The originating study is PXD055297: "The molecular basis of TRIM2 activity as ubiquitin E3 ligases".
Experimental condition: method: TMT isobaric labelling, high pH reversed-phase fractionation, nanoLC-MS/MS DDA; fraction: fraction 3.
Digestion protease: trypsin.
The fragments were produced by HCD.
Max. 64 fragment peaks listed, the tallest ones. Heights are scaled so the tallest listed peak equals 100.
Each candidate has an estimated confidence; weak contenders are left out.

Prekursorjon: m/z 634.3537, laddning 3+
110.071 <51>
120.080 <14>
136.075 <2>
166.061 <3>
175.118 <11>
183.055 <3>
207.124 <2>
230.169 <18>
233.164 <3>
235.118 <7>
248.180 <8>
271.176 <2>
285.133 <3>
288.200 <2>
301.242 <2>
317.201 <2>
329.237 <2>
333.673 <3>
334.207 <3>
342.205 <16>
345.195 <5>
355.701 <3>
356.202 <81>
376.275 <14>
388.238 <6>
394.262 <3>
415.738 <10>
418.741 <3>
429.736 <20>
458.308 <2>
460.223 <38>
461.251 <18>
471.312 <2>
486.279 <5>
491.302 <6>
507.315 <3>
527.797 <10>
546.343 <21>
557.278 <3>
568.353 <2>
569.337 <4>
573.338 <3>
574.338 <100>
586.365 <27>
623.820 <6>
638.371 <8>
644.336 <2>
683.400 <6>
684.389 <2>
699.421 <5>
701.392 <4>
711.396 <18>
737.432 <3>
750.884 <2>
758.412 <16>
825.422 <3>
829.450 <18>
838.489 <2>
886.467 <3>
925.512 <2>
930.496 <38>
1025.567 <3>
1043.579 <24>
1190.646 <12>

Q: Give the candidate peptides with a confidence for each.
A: [+229.1629]-SSGLHFLTAGDQGILR
Match probability: 0.99

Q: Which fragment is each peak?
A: y1 (175.118), y2 (288.200), y4 (458.308), y5 (586.365), y6 (701.392), y7 (758.412), y8 (829.450), y9 (930.496), y10 (1043.579), y11 (1190.646), b1 (317.201), b3 (461.251), b4 (574.338), b5 (711.396), b5^2+ (356.202), b6^2+ (429.736), b7^2+ (486.279), b13^2+ (750.884), y2-17 (271.176), y5-17 (569.337), y10-18 (1025.567), b8-18^2+ (527.797), a4 (546.343), a5 (683.400), int(HF) (285.133), Imm-H (110.071), Imm-F (120.080), tag ion (230.169)

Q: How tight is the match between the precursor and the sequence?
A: Taking 634.3529 as the calculated m/z, the error equals +1.2 ppm.